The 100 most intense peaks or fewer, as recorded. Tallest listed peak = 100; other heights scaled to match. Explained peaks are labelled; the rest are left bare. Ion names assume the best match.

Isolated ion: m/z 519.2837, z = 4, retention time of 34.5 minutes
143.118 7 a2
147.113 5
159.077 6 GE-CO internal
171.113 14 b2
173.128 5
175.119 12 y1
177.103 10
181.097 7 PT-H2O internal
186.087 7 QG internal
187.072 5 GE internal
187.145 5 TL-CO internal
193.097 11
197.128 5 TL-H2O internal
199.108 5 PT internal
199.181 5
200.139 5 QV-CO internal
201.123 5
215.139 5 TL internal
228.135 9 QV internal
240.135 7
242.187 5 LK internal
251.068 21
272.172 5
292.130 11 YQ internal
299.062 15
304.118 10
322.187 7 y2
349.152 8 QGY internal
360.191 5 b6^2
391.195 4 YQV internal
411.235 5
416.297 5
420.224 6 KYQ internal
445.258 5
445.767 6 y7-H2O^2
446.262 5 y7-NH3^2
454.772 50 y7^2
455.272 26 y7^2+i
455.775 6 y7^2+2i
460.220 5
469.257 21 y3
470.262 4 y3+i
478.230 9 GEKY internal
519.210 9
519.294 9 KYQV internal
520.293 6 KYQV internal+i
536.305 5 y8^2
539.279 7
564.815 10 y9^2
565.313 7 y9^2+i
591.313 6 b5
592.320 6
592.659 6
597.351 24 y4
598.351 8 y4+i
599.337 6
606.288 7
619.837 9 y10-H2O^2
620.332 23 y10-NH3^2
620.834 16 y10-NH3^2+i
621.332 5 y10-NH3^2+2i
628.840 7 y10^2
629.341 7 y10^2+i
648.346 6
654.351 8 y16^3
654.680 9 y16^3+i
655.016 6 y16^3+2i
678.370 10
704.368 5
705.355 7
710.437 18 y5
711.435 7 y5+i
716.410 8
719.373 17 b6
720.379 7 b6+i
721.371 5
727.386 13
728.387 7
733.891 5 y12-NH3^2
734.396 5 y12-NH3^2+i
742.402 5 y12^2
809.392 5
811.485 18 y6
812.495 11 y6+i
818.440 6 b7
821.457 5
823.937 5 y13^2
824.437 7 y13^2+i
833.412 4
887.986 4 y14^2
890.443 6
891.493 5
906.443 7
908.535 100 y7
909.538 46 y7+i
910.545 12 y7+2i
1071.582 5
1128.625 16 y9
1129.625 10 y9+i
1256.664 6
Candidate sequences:
1. LGEKYQVQGYPTLKFFR, probability 99%
Modified residues: none
Elemental formula: C99H148N24O25
Theoretical neutral mass: 2073.1047 Da
Share of listed intensity explained: 74%
Backbone bonds with an ion: 16 of 16
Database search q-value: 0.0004
Measured neutral mass: 2073.106 Da

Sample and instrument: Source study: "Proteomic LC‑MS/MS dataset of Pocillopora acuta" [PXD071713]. organism=Pocillopora acuta. Recorded for this sample: material: whole larvae (pool of 10); time: planula larva. Proteolysis was carried out with trypsin. MS instrument: Q Exactive HF | fragmentation: HCD.